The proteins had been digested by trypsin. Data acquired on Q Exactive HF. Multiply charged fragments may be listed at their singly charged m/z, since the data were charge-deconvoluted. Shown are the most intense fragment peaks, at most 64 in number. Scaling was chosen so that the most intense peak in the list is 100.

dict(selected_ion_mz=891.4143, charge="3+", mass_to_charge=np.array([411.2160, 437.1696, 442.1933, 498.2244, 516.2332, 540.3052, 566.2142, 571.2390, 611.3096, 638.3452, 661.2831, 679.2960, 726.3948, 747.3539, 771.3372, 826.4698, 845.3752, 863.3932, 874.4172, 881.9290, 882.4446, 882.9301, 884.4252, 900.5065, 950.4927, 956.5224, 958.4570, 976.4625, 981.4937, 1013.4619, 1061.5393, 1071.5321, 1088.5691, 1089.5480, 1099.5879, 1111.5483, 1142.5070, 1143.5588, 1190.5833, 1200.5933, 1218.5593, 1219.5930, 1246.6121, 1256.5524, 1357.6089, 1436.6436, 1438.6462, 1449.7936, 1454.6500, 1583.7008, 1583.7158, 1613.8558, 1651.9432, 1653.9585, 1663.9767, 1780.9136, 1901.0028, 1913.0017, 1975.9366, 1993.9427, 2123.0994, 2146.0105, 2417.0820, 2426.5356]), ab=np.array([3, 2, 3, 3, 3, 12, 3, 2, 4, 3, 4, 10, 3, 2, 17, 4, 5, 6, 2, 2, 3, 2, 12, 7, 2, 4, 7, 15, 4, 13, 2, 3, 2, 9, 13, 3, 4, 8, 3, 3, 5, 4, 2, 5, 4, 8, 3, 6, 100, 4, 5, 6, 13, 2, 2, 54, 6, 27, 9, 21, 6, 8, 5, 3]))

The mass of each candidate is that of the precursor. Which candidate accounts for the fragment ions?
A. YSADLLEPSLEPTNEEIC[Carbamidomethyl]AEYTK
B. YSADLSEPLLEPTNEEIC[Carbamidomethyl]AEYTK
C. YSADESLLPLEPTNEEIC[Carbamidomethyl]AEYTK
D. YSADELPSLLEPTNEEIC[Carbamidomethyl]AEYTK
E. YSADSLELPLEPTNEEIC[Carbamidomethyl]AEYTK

Answer: D

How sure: high, 99%
Fragment matches: 411.2160: y3, 611.3096: y5, 771.3372: y6, 884.4252: y7, 1013.4619: y8, 1142.5070: y9, 1256.5524: y10, 1357.6089: y11, 1454.6500: y12, 1583.7008: y13, 1993.9427: y17, 437.1696: b4, 566.2142: b5, 679.2960: b6, 863.3932: b8, 976.4625: b9, 1089.5480: b10, 498.2244: y8-H2O^2+, 1436.6436: y12-H2O, 1975.9366: y17-H2O, 661.2831: b6-H2O, 845.3752: b8-H2O, 958.4570: b9-H2O, 1071.5321: b10-H2O, 1200.5933: b11-H2O, 442.1933: int EPTN, 540.3052: int PSLLE, 571.2390: int PTNEE